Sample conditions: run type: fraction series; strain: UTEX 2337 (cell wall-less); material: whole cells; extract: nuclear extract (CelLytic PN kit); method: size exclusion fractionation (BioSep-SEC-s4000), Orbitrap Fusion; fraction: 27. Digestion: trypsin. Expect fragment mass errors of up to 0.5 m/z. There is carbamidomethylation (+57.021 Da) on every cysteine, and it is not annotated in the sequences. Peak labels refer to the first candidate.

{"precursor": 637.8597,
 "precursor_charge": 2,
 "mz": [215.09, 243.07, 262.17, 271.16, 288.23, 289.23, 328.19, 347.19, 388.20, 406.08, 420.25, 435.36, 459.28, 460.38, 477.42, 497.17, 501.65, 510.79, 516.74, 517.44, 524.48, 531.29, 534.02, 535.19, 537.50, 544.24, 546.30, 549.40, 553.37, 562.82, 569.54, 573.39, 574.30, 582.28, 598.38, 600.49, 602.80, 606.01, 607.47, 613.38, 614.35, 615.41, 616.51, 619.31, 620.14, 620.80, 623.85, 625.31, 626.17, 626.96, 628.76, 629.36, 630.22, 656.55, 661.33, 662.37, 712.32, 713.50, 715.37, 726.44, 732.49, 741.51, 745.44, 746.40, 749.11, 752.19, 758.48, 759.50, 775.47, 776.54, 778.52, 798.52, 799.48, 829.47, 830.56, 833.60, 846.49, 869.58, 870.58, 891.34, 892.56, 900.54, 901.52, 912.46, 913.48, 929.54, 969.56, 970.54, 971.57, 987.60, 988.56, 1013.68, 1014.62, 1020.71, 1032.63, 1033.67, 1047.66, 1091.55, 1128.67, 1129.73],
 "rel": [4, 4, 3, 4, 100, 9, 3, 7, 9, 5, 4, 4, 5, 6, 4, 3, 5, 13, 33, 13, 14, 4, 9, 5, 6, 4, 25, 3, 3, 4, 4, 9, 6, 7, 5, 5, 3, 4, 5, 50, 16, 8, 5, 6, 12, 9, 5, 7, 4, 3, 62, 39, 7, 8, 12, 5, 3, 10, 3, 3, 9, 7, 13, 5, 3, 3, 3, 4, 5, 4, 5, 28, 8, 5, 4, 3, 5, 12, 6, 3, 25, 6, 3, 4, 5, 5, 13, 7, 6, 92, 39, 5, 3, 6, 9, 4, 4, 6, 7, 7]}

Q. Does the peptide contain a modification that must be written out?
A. No, nothing to report.

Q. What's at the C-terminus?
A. That is arginine (R).

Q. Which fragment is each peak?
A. 288.23 = y2, 613.38 = y5, 798.52 = y7, 869.58 = y8, 1032.63 = y9, 516.74 = y9^2, 573.39 = y10^2, 243.07 = b2, 759.50 = b7, 987.60 = b9, 271.16 = y2-NH3, 1128.67 = y10-NH3, 388.20 = b3-H2O, 459.28 = b4-H2O, 969.56 = b9-H2O, 215.09 = a2, 628.76 = parent-H2O^2, 614.35 = y5 iso1, 799.48 = y7 iso1, 870.58 = y8 iso1, 988.56 = b9 iso1, 1033.67 = y9 iso1

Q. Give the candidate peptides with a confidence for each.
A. EIYAGKPIDLR
Chance of being right: 99%